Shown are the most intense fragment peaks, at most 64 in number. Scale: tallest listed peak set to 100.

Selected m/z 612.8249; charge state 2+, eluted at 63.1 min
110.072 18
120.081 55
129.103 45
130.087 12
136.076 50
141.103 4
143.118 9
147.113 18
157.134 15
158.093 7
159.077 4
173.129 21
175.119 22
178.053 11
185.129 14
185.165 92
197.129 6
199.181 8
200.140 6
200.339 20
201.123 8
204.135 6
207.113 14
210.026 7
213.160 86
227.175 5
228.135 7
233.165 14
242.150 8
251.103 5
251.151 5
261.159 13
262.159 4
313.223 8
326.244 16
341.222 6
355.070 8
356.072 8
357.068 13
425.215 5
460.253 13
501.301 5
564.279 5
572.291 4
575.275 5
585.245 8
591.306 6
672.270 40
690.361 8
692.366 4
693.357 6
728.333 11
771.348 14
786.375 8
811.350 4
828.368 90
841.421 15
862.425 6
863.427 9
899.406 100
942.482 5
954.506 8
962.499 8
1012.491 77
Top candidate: VIIAGVSC[+57.0215]YSR (secure, 99%)
Modified residues: carbamidomethylation on C8
Chemical formula: C53H89N15O16S
Precursor mass error: +1.6 ppm
Matched intensity: 55%
Backbone bonds with an ion: 7 of 10
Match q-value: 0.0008
Peak labels:
136.076 → Y immonium
157.134 → internal-IA-CO
158.093 → y1-NH3
175.119 → y1
185.129 → internal-IA
185.165 → a2
199.181 → internal-II-CO
213.160 → b2
227.175 → internal-II
228.135 → internal-AGV
242.150 → internal-IAG
251.103 → internal-YS
326.244 → b3
341.222 → internal-IAGV
425.215 → y3
585.245 → y4
771.348 → y6
828.368 → y7
899.406 → y8
1012.491 → y9

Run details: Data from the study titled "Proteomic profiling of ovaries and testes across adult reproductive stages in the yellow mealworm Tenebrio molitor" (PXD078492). The sample derives from Tenebrio molitor. Sample conditions: material: ovary; time: 1 days post-eclosion. The protease used was trypsin. The instrument in this experiment was Q Exactive HF; ions were fragmented by HCD.